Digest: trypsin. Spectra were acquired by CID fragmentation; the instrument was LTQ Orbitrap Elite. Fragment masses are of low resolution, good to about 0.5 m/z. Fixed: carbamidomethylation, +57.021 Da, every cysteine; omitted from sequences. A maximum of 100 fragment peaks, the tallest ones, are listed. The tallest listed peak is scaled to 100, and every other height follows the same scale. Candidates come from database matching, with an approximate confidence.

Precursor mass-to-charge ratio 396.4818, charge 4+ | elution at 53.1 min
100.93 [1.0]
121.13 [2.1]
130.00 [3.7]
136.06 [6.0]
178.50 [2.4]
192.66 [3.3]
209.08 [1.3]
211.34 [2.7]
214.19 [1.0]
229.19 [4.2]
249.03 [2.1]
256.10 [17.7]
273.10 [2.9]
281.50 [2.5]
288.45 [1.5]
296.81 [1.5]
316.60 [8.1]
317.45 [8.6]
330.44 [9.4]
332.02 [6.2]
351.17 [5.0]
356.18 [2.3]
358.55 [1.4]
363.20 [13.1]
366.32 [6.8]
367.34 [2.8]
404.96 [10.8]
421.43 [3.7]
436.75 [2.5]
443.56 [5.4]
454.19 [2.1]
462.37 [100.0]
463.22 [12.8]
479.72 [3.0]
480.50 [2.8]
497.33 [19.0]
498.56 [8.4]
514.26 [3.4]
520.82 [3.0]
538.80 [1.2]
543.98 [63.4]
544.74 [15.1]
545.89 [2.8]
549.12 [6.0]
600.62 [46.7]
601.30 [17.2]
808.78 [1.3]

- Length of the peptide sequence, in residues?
  Its length is 13 residues.

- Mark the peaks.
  {"404.96": "y7^2", "462.37": "y8^2 +D", "543.98": "y9^2 +Y", "363.20": "y9^3", "600.62": "y10^2 +L", "256.10": "b2 +RV", "192.66": "b3^2 +Q", "497.33": "b4 +L", "130.00": "y1-NH3", "366.32": "b3-H2O", "356.18": "a3", "136.06": "Y immonium"}

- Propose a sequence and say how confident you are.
  RVQLYDLGLQIHK, 0.99

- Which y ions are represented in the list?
  y7, y8, y9 and y10.

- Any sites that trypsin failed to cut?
  1 in total, after R1.

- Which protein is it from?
  Lipopolysaccharide-binding protein (LBP, P18428), residues 455 to 467.

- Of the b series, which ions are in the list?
  b2, b3 and b4.